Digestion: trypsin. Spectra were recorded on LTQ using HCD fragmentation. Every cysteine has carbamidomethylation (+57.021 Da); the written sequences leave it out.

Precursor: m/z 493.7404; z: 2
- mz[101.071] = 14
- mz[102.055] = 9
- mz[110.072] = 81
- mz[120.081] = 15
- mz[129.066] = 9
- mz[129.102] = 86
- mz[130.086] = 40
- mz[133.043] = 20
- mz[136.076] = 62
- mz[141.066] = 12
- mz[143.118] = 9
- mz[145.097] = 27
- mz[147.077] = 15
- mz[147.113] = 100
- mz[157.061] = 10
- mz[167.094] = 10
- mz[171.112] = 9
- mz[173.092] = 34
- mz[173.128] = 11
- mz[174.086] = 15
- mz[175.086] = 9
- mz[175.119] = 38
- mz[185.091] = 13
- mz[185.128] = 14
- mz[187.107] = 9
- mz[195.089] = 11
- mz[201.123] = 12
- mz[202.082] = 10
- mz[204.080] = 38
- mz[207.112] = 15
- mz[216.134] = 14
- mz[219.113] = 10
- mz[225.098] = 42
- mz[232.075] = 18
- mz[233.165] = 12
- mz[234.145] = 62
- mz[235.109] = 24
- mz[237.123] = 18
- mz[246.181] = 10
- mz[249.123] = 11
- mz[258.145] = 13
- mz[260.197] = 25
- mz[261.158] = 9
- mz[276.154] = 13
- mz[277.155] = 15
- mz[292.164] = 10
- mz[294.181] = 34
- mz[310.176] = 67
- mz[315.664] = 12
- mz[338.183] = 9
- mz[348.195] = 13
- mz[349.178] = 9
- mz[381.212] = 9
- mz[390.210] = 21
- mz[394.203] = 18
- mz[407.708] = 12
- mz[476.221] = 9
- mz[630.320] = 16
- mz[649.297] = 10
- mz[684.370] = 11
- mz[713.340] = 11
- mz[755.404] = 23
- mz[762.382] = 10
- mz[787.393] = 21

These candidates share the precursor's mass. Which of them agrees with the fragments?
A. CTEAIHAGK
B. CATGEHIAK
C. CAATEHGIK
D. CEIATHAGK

Selected: C, CAATEHGIK.

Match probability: 0.98
Annotation:
y1: 147.11
y2: 260.20
y5++: 292.16
y6: 684.37
y7: 755.40
b2: 232.08
y1-H2O: 129.10
y1-NH3: 130.09
a1: 133.04
a2: 204.08
imm(E): 102.06
imm(H): 110.07